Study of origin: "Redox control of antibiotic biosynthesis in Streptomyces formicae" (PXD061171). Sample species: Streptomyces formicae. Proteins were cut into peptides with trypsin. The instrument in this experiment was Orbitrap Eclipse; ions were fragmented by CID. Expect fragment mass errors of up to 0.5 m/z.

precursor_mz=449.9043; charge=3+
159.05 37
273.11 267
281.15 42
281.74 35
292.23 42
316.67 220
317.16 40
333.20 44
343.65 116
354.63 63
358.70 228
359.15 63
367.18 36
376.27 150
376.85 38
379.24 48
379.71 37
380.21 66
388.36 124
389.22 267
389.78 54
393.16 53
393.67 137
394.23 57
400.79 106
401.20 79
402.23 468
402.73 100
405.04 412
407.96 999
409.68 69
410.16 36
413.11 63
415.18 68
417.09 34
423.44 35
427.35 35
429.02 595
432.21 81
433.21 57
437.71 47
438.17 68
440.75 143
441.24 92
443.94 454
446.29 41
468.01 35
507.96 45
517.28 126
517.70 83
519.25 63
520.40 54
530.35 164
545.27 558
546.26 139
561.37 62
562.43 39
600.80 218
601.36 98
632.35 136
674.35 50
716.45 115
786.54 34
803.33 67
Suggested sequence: (tmtpro)-GPAWSPDGTR (prob. 90%)
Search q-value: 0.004
From protein: TolB protein (KY5_0227c, A0A291Q171)
Precursor neutral mass: 1346.691 Da
Stretches of unproven order: G1-A3, P6-D7, G8-R10
Fragment annotation: 333.20 is y3, 545.27 is y5, 273.11 is y5++, 632.35 is y6, 316.67 is y6++, 409.68 is y7++, 530.35 is b3, 716.45 is b4, 803.33 is b5, 402.23 is b5++, 400.79 is y7-H2O++, 441.24 is b2-H2O, 443.94 is parent-H2O+++, 159.05 is imm W, 546.26 is y5 iso1